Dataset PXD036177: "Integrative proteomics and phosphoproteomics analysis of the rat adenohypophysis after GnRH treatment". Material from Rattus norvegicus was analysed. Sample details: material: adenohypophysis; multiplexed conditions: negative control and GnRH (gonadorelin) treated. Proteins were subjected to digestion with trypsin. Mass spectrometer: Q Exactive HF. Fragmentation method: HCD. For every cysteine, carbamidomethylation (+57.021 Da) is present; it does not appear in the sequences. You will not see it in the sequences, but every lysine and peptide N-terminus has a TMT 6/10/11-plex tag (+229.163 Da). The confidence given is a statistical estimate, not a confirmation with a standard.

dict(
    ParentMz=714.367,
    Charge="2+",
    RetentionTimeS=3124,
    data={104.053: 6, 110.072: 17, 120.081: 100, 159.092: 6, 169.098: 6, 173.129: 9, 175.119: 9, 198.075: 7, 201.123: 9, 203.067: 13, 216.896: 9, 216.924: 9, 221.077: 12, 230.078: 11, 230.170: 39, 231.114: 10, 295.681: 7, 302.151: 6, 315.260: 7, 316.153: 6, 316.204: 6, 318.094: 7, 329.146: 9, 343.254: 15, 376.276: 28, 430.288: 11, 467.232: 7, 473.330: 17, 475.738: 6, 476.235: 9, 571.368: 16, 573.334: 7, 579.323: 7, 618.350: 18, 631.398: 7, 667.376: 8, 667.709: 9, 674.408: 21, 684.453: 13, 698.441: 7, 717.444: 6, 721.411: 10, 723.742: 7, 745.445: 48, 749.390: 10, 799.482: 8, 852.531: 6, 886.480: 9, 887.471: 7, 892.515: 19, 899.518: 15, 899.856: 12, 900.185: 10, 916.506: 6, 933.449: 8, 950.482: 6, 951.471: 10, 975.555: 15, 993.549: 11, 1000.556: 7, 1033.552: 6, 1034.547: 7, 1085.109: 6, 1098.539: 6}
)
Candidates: {"LSPFAFTVDSD": "99%"}
Modified residues: only the fixed ones; Backbone bonds with an ion: 6 of 10; Observed mass: 1426.719 Da; Stretches of unproven order: P3-F4, T7-D9, S10-D11
Peaks accounted for: 120.081: imm(F) | 745.445: b5 | 230.170: intact tag | 674.408: b4 | 892.515: b6 | 343.254: b1 | 975.555: b7-H2O | 203.067: y2-H2O | 221.077: y2 | 430.288: b2 | 315.260: a1 | 467.232: internal-FAFT | 318.094: y3-H2O | 316.153: internal-TVD